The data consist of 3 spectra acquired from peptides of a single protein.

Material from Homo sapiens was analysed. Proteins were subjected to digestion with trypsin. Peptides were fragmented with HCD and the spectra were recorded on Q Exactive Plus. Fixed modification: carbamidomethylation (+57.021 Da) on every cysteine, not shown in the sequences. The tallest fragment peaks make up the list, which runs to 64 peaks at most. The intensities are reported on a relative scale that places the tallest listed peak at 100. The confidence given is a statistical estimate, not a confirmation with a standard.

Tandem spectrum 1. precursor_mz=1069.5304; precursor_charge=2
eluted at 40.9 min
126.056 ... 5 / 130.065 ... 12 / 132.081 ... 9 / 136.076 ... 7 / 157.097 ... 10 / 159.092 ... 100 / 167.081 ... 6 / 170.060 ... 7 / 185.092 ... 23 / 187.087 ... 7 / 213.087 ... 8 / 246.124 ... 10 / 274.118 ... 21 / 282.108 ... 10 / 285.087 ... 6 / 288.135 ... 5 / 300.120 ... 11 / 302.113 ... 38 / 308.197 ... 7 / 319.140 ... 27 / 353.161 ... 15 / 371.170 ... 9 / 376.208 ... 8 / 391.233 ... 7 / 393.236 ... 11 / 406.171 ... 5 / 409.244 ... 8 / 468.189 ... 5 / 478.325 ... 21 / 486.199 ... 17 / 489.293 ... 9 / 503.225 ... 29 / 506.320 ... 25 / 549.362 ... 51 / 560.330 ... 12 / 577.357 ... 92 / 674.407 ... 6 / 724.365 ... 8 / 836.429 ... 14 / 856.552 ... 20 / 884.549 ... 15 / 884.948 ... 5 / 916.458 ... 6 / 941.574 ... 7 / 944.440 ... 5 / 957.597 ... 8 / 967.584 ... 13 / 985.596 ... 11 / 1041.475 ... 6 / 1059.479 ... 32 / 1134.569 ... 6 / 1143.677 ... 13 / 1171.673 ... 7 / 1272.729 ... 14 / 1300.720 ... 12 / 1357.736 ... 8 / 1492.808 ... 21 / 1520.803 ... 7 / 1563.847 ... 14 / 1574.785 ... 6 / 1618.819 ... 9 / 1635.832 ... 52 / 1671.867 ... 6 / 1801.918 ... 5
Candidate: RVHLAPPLTWEGYDPSWN (prob. 99%)
Assignments:
- 136.076: imm Y
- 157.097: int PS-CO
- 159.092: imm W
- 167.081: int PS-H2O
- 185.092: int PS
- 213.087: int DP
- 246.124: int SW-CO
- 274.118: int SW
- 282.108: int DPS-H2O
- 288.135: int TW
- 300.120: int DPS
- 302.113: y2-NH3
- 308.197: int PPL
- 319.140: y2
- 353.161: int PSW-H2O
- 371.170: int PSW
- 376.208: b3-NH3
- 393.236: b3
- 406.171: y3
- 409.244: int PPLT
- 478.325: a4
- 486.199: y4-NH3
- 489.293: b4-NH3
- 503.225: y4
- 506.320: b4
- 549.362: a5
- 560.330: b5-NH3
- 577.357: b5
- 674.407: b6
- 724.365: int PPLTWE
- 856.552: a8
- 884.549: b8
- 957.597: a9
- 967.584: b9-H2O
- 985.596: b9
- 1143.677: a10
- 1171.673: b10
- 1272.729: a11
- 1300.720: b11
- 1357.736: b12
- 1492.808: a13
- 1520.803: b13
- 1635.832: b14
- 1801.918: b16-H2O

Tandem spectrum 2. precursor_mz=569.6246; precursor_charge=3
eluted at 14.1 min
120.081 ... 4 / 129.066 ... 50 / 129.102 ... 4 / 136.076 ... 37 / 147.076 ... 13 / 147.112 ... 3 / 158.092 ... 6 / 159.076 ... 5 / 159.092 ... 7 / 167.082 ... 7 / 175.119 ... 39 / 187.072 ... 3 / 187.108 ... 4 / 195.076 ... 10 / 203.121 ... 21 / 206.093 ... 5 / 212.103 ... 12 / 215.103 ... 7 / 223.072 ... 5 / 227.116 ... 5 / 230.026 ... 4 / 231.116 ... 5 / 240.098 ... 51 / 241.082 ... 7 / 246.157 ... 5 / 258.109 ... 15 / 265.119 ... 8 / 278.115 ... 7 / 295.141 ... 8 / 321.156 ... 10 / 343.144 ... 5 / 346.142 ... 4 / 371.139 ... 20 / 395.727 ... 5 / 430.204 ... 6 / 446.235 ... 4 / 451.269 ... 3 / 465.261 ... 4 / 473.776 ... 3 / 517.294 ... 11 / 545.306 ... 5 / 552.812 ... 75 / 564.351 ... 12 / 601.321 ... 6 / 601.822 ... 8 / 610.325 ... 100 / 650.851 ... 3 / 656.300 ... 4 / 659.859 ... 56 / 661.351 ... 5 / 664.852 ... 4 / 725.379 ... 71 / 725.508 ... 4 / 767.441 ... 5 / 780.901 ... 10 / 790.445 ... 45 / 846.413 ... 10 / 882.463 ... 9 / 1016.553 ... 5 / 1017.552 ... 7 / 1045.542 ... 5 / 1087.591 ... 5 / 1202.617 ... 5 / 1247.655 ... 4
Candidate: EQMVDASRPELLYR (prob. 99%)
Assignments:
- 136.076: imm Y
- 158.092: y1-NH3
- 159.076: int AS
- 175.119: y1
- 187.072: int DA
- 187.108: int VD-CO
- 203.121: int MV-CO
- 215.103: int VD
- 231.116: int MV
- 240.098: b2-H2O
- 241.082: b2-NH3
- 258.109: b2
- 321.156: y2-NH3
- 346.142: int MVD
- 371.139: b3-H2O
- 395.727: y6^2
- 430.204: int DASR
- 451.269: y3
- 465.261: y7-NH3^2
- 473.776: y7^2
- 517.294: y8^2
- 552.812: y9^2
- 564.351: y4
- 601.321: y10-H2O^2
- 601.822: y10-H2O^2 M+1
- 610.325: y10^2
- 650.851: y11-H2O^2
- 659.859: y11^2
- 725.379: y12^2
- 780.901: y13-NH3^2
- 790.445: y6
- 1016.553: y8-NH3
- 1087.591: y9-NH3
- 1202.617: y10-NH3

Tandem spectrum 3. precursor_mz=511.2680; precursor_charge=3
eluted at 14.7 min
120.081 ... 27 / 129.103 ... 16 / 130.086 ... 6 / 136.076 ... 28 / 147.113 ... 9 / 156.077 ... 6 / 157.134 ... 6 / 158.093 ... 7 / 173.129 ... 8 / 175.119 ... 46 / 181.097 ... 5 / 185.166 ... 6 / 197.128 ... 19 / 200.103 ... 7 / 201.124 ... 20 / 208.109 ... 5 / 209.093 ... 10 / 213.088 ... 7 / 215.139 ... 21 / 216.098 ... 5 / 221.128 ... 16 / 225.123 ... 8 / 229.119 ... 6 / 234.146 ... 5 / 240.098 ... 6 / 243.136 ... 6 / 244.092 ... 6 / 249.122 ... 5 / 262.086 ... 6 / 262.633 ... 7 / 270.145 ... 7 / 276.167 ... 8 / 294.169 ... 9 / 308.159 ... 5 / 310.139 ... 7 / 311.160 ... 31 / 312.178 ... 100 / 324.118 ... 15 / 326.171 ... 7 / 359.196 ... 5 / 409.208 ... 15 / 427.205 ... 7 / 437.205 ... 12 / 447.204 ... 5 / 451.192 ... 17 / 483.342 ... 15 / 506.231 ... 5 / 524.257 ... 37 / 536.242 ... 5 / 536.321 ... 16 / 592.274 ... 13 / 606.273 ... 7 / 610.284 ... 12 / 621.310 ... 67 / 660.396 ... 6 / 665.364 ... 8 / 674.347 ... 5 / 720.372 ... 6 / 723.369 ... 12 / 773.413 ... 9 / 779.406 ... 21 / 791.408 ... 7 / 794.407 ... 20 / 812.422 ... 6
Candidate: QPDLSSIAVPPDHR (prob. 99%)
Assignments:
- 158.093: y1-NH3
- 173.129: int LS-CO
- 175.119: y1
- 197.128: int VP
- 201.124: int LS
- 208.109: b2-H2O
- 209.093: b2-NH3
- 213.088: int PD
- 229.119: int DL
- 262.633: y4^2
- 294.169: y2-H2O
- 310.139: int PPD
- 311.160: y5^2
- 312.178: y2
- 324.118: b3-NH3
- 326.171: int PDL
- 359.196: int SSIA
- 409.208: int VPPD
- 427.205: y3
- 437.205: b4-NH3
- 524.257: y4
- 610.284: b6-H2O
- 621.310: y5
- 720.372: y6
- 723.369: b7-H2O
- 773.413: y7-H2O
- 791.408: y7
- 794.407: b8-H2O
- 812.422: b8

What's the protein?
Alpha-1,3-mannosyl-glycoprotein 2-beta-N-acetylglucosaminyltransferase (MGAT1, P26572).

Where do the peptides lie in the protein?
QPDLSSIAVPPDHR (164-177), EQMVDASRPELLYR (247-260), RVHLAPPLTWEGYDPSWN (428-445).

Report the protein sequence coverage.
They cover 46 of 445 residues (10%).